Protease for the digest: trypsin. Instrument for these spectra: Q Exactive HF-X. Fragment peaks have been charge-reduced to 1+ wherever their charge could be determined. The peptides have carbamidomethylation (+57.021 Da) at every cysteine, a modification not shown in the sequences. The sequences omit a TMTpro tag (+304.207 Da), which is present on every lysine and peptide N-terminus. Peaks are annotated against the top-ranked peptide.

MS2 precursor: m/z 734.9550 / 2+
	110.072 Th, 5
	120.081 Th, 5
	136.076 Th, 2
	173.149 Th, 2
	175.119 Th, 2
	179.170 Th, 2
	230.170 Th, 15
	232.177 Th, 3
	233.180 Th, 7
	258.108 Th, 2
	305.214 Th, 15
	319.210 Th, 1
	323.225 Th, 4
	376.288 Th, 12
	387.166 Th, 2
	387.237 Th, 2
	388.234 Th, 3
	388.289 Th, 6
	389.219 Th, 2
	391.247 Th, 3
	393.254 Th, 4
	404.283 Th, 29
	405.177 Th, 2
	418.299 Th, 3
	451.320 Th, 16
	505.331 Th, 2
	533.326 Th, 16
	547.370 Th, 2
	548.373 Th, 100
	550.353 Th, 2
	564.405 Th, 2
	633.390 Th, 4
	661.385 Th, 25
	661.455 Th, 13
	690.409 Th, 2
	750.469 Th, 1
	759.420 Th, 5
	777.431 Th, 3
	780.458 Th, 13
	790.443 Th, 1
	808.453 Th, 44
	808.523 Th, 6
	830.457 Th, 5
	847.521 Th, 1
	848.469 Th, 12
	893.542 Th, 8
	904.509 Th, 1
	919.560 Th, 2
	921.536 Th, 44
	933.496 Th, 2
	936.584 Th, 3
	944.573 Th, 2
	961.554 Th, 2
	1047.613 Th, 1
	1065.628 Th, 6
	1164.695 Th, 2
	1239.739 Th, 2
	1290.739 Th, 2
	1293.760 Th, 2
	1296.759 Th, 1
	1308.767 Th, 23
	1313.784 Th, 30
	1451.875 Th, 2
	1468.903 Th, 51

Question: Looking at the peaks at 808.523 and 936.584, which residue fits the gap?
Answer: The spacing comes out at 128.061. That corresponds to glutamine (Q), residue mass 128.059.

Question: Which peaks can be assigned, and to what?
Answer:
451.320: y(1) +K
548.373: y(2) +P
661.455: y(3) +L
808.523: y(4) +F
936.584: y(5) +Q
1065.628: y(6) +E
404.283: b(1) +V
533.326: b(2) +E
661.385: b(3) +Q
808.453: b(4) +F
921.536: b(5) +L
919.560: y(5)-NH3
1047.613: y(6)-H2O
790.443: b(4)-H2O
904.509: b(5)-NH3
376.288: a(1)
505.331: a(2)
633.390: a(3)
780.458: a(4)
893.542: a(5)
1468.903: precursor
258.108: internal EQ
387.166: internal EQF-H2O
389.219: internal QFL
405.177: internal EQF
120.081: F immonium
305.214: tag ion

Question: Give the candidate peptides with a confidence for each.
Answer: VEQFLPK (99%)

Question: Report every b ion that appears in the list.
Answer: b1, b2, b3, b4 and b5.

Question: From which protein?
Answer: 39S ribosomal protein L1, mitochondrial (MRPL1, A0A9F2WFX6), residues 304 to 310.

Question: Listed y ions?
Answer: y1, y2, y3, y4, y5 and y6.